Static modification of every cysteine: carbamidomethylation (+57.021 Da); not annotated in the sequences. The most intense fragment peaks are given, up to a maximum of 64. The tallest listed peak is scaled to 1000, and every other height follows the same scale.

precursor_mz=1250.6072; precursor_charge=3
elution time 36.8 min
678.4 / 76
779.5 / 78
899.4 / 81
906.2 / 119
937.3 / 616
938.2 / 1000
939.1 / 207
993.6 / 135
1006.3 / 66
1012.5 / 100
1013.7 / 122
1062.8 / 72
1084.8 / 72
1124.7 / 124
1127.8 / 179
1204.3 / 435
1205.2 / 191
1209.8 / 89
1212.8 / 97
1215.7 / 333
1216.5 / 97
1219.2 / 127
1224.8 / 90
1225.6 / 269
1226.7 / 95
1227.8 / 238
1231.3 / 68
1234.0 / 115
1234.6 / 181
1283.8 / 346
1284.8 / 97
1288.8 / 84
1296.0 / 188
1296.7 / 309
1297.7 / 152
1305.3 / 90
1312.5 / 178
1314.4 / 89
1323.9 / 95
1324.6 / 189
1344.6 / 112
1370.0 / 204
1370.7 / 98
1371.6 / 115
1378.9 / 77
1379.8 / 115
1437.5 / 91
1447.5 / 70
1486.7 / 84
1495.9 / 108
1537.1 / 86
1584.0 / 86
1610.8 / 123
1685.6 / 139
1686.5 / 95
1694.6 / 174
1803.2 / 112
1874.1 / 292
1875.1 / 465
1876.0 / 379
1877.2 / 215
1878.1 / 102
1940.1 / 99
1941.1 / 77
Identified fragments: 678.4 [y6], 779.5 [y7], 993.6 [y9], 1124.7 [y10], 1225.6 [y11], 1296.7 [y12], 1495.9 [y14], 1610.8 [y15], 1940.1 [y18], 1312.5 [y25++], 1370.0 [y26++], 899.4 [b8], 1127.8 [b10], 1584.0 [b15], 906.2 [b17++], 1006.3 [b19++], 1227.8 [b23++], 1486.7 [b28++], 1537.1 [b29++], 1694.6 [b32++], 1685.6 [b32-H2O++], 1283.8 [b12 or y24++], 1226.7 [y11 iso1], 1297.7 [y12 iso1], 1941.1 [y18 iso1]
Best match: RVEDTLNAIDGVSNVQVSLEDAQATMDVTDTVTDK, probability 0.99
Precursor mass error: +1.3 ppm | Intensity explained: 34% | Neutral mass: 3748.800 Da | Order not fixed by the main ion series: R1-A8, G11-V15, Q16-V17, S18-L19, A22-Q23, D27-V28, D30-V32, T33-K35

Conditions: Organism of origin: Eubacterium limosum. Enzyme used for proteolysis: trypsin. Acquisition was done on Orbitrap Fusion. Fragment tolerance: 0.5 m/z.